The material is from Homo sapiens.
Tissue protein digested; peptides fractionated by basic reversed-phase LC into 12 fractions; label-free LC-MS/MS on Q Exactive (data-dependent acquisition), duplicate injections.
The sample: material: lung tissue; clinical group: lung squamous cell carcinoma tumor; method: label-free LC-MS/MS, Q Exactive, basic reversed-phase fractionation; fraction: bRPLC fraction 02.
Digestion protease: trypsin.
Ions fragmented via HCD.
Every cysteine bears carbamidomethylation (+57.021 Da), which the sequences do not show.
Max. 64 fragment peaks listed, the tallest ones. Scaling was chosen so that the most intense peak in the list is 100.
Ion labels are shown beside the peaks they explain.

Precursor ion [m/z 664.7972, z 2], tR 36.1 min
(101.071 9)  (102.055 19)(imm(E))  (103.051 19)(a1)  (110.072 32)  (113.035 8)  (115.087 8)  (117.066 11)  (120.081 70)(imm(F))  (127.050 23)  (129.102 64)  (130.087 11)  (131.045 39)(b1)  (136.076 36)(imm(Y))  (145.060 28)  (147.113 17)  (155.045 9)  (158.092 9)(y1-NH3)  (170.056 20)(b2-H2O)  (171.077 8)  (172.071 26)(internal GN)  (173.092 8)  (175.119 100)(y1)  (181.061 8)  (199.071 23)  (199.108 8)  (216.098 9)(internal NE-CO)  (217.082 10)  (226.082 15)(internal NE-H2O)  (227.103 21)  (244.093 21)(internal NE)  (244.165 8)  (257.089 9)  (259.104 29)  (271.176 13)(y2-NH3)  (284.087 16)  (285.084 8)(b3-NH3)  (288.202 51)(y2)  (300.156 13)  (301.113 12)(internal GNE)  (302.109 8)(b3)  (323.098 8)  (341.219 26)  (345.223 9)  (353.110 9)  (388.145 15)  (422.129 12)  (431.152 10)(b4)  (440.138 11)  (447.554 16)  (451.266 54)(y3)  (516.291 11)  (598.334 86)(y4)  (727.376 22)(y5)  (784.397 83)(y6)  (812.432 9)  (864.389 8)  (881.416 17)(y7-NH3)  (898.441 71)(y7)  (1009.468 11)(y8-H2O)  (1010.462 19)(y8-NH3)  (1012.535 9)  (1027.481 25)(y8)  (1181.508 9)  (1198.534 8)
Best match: [+43.0058]-SGNENGEFYLR (prob. 0.99)
Modified residues: carbamylation on the N-terminus; Theoretical neutral mass: 1327.5793 Da; Precursor mass error: +0.4 ppm; Share of listed intensity explained: 62%; Bonds covered: 9 of 10; Protein's organism: Homo sapiens; Neutral mass: 1327.580 Da; Residues the ladder does not order: G2-N3